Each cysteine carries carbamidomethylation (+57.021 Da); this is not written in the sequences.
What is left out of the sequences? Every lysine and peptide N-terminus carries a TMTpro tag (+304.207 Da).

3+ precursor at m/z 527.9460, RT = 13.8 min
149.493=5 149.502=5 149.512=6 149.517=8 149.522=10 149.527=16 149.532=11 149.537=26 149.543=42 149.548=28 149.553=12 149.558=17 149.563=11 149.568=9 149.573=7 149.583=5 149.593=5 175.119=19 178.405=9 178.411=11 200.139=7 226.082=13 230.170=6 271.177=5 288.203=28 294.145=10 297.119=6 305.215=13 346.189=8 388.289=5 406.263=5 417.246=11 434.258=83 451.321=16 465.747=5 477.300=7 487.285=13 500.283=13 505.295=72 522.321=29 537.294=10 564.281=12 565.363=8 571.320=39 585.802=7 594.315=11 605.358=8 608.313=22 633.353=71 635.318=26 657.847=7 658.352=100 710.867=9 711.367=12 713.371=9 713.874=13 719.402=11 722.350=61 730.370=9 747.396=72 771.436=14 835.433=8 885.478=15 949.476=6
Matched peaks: y6-CH4SO = 658.352; b1 = 434.258; b2 = 505.295; b4 = 747.396; b3 = 633.353; y6 = 722.350; y5-CH4SO = 571.320; y2 = 288.203; y5 = 635.318; y1 = 175.119; y8-CH4SO = 885.478; y7-CH4SO = 771.436; y4-CH4SO = 500.283; tag ion = 305.215; b2-H2O = 487.285; y4 = 564.281; y3 = 417.246; a4 = 719.402; b4-NH3 = 730.370; a3 = 605.358; y7 = 835.433; a2 = 477.300; y8 = 949.476; a1 = 406.263; y2-NH3 = 271.177
Candidate sequences: {"EAQNLSAM[Oxidation]EIR": "99%"}
Modifications: oxidation on M8; Calculated mass: 1580.8153 Da; Precursor error: +0.6 ppm; Protein's organism: Homo sapiens; Observed mass: 1580.816 Da; Order not shown by the fragments: none

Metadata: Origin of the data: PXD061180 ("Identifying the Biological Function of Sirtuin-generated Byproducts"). Organism: Homo sapiens. The sample: strain: HCT116; material: cell lysate; extract: soluble fraction after 48-58 °C heat gradient; multiplexed treatments: water control, O-acetyl-ADP-ribose, ADP-ribose, nicotinamide, NAD, AMP (1 mM each). Protein digestion was performed with trypsin. Spectra were recorded on Orbitrap Fusion Lumos using HCD fragmentation.